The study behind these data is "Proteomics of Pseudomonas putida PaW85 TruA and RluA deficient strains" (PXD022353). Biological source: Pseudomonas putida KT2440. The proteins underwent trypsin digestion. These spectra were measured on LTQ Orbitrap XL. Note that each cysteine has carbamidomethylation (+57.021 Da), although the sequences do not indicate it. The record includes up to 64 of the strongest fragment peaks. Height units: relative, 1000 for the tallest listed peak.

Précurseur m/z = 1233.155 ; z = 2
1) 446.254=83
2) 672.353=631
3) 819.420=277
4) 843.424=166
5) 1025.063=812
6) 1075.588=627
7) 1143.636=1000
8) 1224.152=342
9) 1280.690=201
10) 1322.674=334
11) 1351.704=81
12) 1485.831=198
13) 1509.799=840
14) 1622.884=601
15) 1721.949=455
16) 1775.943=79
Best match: SLDTPMVVLGTAHPVKFPEAVEK [90%]
Formula: C112H181N27O33S
Bonds covered: 10 of 22
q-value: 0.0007
Protein: Threonine synthase (thrC, Q88MU7)
Residues: 400-422
Taxon: Pseudomonas putida
Neutral mass: 2464.295 Da
Residues the ladder does not order: S1-D3, P5-V7, G10-A12, P14-K16, P18-E19, A20-K23
Labelled peaks: 1143.636 -> y10, 1509.799 -> y14, 1025.063 -> y19(2+), 672.353 -> y6, 1075.588 -> y20(2+), 1622.884 -> y15, 1721.949 -> y16, 1224.152 -> p-H2O(2+), 1322.674 -> b13, 819.420 -> y7, 1280.690 -> y11, 843.424 -> b8, 446.254 -> y4, 1775.943 -> b17-H2O